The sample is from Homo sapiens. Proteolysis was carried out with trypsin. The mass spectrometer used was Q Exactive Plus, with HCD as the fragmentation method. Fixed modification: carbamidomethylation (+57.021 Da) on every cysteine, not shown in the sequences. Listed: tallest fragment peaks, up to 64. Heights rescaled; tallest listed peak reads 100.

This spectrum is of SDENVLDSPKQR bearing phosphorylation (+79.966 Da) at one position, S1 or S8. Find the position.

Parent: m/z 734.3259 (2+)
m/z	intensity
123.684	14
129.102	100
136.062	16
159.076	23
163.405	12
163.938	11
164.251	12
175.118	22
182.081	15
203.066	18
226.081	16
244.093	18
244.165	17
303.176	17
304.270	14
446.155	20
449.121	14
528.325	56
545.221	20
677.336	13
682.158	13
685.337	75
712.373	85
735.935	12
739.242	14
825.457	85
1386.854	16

The modification must be on S8, not on S1, to fit b2 at 203.066, b4 at 446.155 and b5 at 545.221. The site is S8: SDENVLDS(+79.97)PKQR.

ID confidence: firm, 99%
Fragment ions: 175.118 -> y1, 203.066 -> b2, 226.081 -> internal EN-H2O, 244.093 -> internal EN, 303.176 -> y2, 446.155 -> b4, 528.325 -> y4, 545.221 -> b5, 685.337 -> prec-H3PO4^2, 712.373 -> y6-H3PO4, 825.457 -> y7-H3PO4